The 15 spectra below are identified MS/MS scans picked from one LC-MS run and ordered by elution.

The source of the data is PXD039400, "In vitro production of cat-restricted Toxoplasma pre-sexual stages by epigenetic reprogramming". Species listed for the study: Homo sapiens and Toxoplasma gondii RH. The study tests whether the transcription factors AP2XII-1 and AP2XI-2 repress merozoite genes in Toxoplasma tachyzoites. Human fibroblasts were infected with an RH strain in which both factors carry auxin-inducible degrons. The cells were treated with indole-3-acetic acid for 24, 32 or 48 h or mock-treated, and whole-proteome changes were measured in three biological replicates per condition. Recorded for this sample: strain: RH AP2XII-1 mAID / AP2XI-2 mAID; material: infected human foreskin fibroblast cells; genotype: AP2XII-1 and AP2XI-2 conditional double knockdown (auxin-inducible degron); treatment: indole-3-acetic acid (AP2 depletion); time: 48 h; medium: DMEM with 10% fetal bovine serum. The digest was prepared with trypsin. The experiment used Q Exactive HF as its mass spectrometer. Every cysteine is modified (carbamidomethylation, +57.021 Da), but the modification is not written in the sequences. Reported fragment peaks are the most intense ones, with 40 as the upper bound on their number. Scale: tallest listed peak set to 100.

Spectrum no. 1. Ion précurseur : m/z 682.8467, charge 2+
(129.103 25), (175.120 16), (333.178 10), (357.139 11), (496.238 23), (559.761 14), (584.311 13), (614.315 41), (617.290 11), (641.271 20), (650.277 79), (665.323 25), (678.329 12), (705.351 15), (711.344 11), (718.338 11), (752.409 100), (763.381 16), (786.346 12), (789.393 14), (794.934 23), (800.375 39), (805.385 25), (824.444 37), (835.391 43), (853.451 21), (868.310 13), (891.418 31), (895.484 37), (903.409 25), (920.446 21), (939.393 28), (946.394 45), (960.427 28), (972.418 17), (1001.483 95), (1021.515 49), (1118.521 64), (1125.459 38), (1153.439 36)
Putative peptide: DLDPATPAPQPSR
Conf.: 0.90
Error: +4.1 ppm | Protein: non-specific serine/threonine protein kinase (BN1205_069410, V4YXF7) | Observed mass: 1363.679 Da
Interpreted peaks:
  175.120 y1
  584.311 y5
  752.409 y7
  853.451 y8

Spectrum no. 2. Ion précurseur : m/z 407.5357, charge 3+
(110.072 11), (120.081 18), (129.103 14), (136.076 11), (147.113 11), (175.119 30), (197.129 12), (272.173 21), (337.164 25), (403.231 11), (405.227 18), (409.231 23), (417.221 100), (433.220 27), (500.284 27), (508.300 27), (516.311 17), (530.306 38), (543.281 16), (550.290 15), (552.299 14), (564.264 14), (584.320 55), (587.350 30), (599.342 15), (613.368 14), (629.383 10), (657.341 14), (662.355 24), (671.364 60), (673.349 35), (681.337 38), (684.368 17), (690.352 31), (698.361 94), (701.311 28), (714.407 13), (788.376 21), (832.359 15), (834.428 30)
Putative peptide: AWEYYVHPR
Conf.: 0.90
Error: +6.4 ppm | Observed mass: 1219.585 Da
Interpreted peaks:
  110.072 imm. H
  136.076 imm. Y
  175.119 y1
  272.173 y2
  409.231 y3
  508.300 y4
  671.364 y5
  834.428 y6

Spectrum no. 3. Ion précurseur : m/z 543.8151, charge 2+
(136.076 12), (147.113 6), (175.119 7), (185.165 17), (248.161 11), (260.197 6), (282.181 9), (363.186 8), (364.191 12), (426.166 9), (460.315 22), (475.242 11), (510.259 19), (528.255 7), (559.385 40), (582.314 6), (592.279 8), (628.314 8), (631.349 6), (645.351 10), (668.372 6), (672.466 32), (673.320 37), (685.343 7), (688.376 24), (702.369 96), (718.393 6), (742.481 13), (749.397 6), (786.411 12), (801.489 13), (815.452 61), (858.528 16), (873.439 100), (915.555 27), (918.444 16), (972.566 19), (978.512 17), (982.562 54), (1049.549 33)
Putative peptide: NGGGEIVSLLK
Conf.: 0.99
Error: +7.0 ppm | Observed mass: 1085.616 Da
Interpreted peaks:
  147.113 y1
  260.197 y2
  460.315 y4
  559.385 y5
  672.466 y6
  858.528 y8
  915.555 y9
  972.566 y10

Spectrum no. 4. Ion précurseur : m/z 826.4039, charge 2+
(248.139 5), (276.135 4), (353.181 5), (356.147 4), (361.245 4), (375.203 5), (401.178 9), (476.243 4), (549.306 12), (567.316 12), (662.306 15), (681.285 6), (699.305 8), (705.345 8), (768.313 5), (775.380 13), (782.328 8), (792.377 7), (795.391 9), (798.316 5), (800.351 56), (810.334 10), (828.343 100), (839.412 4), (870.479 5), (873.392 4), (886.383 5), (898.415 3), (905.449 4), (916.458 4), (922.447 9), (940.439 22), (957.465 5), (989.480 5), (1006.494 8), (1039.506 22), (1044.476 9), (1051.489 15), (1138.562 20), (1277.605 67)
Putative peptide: QFVPEEFLGENQSK
Conf.: 0.99
Error: +2.6 ppm | Observed mass: 1650.793 Da
Interpreted peaks:
  248.139 a2
  276.135 b2
  375.203 b3
  476.243 y4
  662.306 y6
  775.380 y7
  905.449 y8-NH3
  922.447 y8
  1051.489 y9
  1277.605 y11

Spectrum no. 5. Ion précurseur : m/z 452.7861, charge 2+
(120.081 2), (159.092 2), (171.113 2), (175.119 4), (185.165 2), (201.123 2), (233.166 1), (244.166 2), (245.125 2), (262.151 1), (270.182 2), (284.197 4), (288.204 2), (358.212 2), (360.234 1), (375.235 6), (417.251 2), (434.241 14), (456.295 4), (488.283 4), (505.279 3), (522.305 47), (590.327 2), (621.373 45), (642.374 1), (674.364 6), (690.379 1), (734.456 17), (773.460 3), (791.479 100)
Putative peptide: IGLVFISR
Conf.: 0.99
Error: +3.8 ppm | Protein: Probable ATP-dependent 6-phosphofructokinase (BN1205_090400, B6KFH7) | Observed mass: 903.558 Da
Interpreted peaks:
  120.081 imm. F
  171.113 b2
  175.119 y1
  201.123 int IS
  245.125 y2-NH3
  262.151 y2
  270.182 int GLV
  284.197 b3
  358.212 y3-NH3
  375.235 y3
  417.251 int GLVF
  505.279 y4-NH3
  522.305 y4
  621.373 y5
  734.456 y6
  791.479 y7

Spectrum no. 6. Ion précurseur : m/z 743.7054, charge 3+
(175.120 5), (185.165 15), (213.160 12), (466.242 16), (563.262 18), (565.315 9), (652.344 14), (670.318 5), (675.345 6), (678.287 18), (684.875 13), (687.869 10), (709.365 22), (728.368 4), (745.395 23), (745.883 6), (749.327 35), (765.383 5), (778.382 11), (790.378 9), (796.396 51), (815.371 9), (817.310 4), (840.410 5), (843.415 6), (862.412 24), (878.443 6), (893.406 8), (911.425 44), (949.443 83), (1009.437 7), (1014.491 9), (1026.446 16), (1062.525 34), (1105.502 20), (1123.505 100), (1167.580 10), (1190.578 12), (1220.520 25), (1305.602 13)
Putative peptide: GQAAGLGPSGATAQISLADICDR
Conf.: 0.90
Error: +4.0 ppm | Protein: p25-alpha domain-containing protein (BN1205_025580, B9PHK3) | Observed mass: 2228.094 Da
Interpreted peaks:
  175.120 y1
  563.262 y4
  652.344 b8
  678.287 y5
  749.327 y6
  778.382 b10-H2O
  796.396 b10
  862.412 y7
  949.443 y8
  1062.525 y9
  1167.580 b14
  1190.578 y10

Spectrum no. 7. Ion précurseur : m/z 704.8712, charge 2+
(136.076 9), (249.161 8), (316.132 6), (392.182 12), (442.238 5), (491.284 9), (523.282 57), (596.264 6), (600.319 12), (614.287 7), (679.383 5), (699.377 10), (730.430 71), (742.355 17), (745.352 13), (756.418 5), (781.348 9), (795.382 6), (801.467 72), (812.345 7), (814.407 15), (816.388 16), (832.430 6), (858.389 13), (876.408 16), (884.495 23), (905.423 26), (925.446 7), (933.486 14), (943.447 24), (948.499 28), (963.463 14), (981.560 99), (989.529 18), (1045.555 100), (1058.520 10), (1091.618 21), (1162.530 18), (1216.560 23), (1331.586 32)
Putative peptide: YSLPM(+15.99)APITMLR
Conf.: 0.90
Error: +1.7 ppm | Observed mass: 1407.728 Da
Interpreted peaks:
  136.076 imm. Y
  316.132 int PM(+15.99)A
  491.284 y9-CH4SO^2+
  523.282 y9^2+
  730.430 y6
  801.467 y7
  948.499 y8
  981.560 y9-CH4SO
  1045.555 y9
Another precursor seems to contribute: IYDIYLDSWEDVGTHGTK (3+, m/z 704.67): b3 392.182, y7 699.377, y8 814.407, y9 943.447, y11 1216.560, y12 1331.586

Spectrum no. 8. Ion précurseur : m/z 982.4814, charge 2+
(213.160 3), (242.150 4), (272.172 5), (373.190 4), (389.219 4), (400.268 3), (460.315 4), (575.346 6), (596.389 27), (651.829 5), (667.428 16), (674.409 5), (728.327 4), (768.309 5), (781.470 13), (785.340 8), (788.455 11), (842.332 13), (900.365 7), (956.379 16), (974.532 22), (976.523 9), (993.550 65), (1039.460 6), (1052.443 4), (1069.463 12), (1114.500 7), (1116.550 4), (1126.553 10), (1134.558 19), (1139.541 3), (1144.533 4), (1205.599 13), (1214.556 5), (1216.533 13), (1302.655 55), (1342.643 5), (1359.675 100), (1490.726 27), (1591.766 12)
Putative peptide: IVCTMGPACWNVDTLVK
Conf.: 0.99
Error: +5.9 ppm | Protein: Pyruvate kinase (BN1205_077720, A0A0F7UWM4) | Observed mass: 1962.948 Da
Interpreted peaks:
  213.160 b2
  373.190 b3
  460.315 y4
  575.346 y5
  651.829 y11^2+
  674.409 y6
  788.455 y7
  974.532 y8
  1116.550 y9-H2O
  1134.558 y9
  1205.599 y10
  1302.655 y11
  1342.643 y12-NH3
  1359.675 y12
  1490.726 y13
  1591.766 y14

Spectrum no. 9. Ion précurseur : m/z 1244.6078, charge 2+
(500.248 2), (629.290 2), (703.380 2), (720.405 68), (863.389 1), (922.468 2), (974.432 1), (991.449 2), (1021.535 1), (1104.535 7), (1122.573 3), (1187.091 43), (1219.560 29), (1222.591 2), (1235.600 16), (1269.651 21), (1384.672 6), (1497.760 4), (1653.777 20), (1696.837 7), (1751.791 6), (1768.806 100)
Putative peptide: DLRDEYAQIDFTVSDPVVSYR
Conf.: 0.99
Error: +3.7 ppm | Protein: Elongation factor 2, putative (BN1205_043820, B6KID3) | Observed mass: 2487.201 Da
Interpreted peaks:
  500.248 b4
  629.290 b5
  703.380 y6-NH3
  720.405 y6
  863.389 b7
  922.468 y8
  991.449 b8
  1021.535 y9
  1104.535 b9
  1122.573 y10
  1187.091 y20^2+
  1219.560 b10
  1235.600 parent-H2O^2+
  1269.651 y11
  1384.672 y12
  1497.760 y13
  1653.777 b14
  1751.791 b15-NH3
  1768.806 b15

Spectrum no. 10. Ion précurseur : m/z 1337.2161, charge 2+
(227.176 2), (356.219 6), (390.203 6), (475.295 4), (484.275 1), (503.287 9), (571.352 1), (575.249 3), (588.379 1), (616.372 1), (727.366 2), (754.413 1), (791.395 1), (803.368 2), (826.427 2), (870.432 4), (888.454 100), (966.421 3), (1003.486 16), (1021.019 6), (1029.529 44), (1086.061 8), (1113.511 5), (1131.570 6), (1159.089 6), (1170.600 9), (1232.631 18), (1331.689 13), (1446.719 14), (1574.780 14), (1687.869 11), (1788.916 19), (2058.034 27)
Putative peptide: ILEFLPTATLQDVTKDPSTQNSVR
Conf.: 0.99
Error: +5.8 ppm | Protein: SAG-related sequence protein SRS22I (TGRH88_031950, A0A7J6KA88) | Observed mass: 2672.418 Da
Interpreted peaks:
  227.176 b2
  356.219 b3
  390.203 int LEF
  475.295 a4
  484.275 int PTATL
  503.287 b4
  588.379 a5
  616.372 b5
  791.395 y7
  870.432 y8-H2O
  888.454 y8
  1003.486 y9
  1021.019 y19-NH3^2+
  1029.529 y19^2+
  1086.061 y20^2+
  1131.570 y10
  1232.631 y11
  1331.689 y12
  1446.719 y13
  1574.780 y14
  1687.869 y15
  1788.916 y16
  2058.034 y19

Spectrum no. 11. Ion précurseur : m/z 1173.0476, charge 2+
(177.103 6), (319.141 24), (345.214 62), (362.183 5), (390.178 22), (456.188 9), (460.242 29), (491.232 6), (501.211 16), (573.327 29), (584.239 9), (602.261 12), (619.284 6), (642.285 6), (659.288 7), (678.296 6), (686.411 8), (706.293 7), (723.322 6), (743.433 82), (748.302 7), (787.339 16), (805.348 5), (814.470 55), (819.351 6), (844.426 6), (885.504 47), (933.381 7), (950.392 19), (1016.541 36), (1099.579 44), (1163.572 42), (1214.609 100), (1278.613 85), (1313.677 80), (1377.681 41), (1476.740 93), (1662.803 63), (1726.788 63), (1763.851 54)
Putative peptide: GFNAQTGEYVDM(+15.99)MAAGIIDPTK
Conf.: 0.90
Next best: GFNAQTGEYVDMM(+15.99)AAGIIDPTK (confidence 0.10)
Error: +3.9 ppm | Protein: Heat shock protein 60 (BN1205_004250, B9PPQ1) | Observed mass: 2344.081 Da
Interpreted peaks (top candidate):
  177.103 a2
  319.141 b3
  345.214 y3
  362.183 a4
  390.178 b4
  460.242 y4
  501.211 b5-NH3
  573.327 y5
  602.261 b6-NH3
  619.284 b6
  659.288 b7-NH3
  686.411 y6
  743.433 y7
  787.339 b8-H2O
  805.348 b8
  814.470 y8
  885.504 y9
  950.392 b9-H2O
  1016.541 y10
  1099.579 y11-CH4SO
  1163.572 y11
  1214.609 y12-CH4SO
  1278.613 y12
  1313.677 y13-CH4SO
  1377.681 y13
  1476.740 y14-CH4SO
  1662.803 y16-CH4SO
  1726.788 y16
  1763.851 y17-CH4SO

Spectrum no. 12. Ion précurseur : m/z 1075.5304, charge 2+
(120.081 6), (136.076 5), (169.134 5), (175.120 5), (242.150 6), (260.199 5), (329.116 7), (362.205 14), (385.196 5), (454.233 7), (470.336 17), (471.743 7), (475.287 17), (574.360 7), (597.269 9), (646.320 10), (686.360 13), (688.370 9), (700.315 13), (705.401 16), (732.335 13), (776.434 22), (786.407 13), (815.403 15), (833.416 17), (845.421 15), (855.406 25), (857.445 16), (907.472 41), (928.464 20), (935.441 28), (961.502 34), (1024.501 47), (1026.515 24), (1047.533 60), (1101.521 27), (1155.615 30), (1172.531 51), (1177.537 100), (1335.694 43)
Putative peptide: VAAESLDESNNIMAMVLAGSK
Conf.: 0.90
Error: +3.1 ppm | Protein: DNA-directed RNA polymerase subunit (BN1205_066240, B9PMD7) | Observed mass: 2149.046 Da
Interpreted peaks:
  242.150 b3
  362.205 y4
  475.287 y5
  574.360 y6
  688.370 y7-NH3
  705.401 y7
  776.434 y8
  907.472 y9
  1335.694 y13

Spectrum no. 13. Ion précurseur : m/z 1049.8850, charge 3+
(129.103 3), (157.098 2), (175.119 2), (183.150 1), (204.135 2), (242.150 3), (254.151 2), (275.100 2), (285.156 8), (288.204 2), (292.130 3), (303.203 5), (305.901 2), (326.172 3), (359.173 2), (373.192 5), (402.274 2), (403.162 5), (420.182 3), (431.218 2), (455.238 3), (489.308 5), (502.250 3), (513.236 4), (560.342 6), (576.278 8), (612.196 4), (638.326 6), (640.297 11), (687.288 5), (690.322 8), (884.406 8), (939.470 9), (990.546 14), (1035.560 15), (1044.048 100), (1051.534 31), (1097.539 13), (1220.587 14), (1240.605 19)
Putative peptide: GVQYQMVAAIPLDQADSEKIESTLASVVGK
Conf.: 0.90
Error: +5.2 ppm | Protein: Sjogren's syndrome/scleroderma autoantigen 1 (Autoantigen p27) protein (BN1205_063570, B9Q6X5) | Observed mass: 3146.633 Da
Interpreted peaks:
  129.103 a2
  157.098 b2
  204.135 y2
  242.150 int VAA
  285.156 b3
  292.130 int QY
  303.203 y3
  326.172 int PLD
  359.173 int QMV
  373.192 int MVAA
  402.274 y4
  431.218 int IEST
  489.308 y5
  560.342 y6
  576.278 b5
  640.297 int PLDQAD
  990.546 y10
  1044.048 y20^2+

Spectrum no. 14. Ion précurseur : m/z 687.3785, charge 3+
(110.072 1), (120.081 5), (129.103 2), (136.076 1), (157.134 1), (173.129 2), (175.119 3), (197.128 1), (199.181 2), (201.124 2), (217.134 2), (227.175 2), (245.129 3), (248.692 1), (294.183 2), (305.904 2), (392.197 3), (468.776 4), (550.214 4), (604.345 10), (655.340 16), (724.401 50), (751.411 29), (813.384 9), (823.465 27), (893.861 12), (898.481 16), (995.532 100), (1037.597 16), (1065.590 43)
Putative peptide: REPLVEVLEPFFALSASR
Conf.: 0.90
Error: +1.7 ppm | Protein: HEAT repeat-containing protein 1 (BN1205_095120, B6KAG9) | Observed mass: 2059.114 Da
Interpreted peaks:
  120.081 imm. F
  173.129 int LS-CO
  175.119 y1
  201.124 int LS
  217.134 int PF-CO
  245.129 int PF
  392.197 int PFF
  468.776 b8^2+
  604.345 y6
  724.401 b6
  751.411 y7
  823.465 b7
  898.481 y8
  995.532 y9
  1037.597 a9
  1065.590 b9

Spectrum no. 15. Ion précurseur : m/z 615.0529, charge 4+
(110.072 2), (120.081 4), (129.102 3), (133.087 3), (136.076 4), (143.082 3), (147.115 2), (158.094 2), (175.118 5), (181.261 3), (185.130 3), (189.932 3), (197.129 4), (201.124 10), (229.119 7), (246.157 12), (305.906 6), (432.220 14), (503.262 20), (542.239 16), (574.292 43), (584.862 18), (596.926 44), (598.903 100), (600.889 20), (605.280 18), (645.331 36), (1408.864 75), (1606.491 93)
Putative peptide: DLAGTVEAAGEAAAASAAADVAAAADAR
Conf.: 0.90
Error: +1.9 ppm | Observed mass: 2456.182 Da
Interpreted peaks:
  158.094 y1-NH3
  175.118 y1
  201.124 a2
  229.119 b2
  246.157 y2
  432.220 y4
  503.262 y5
  574.292 y6
  645.331 y7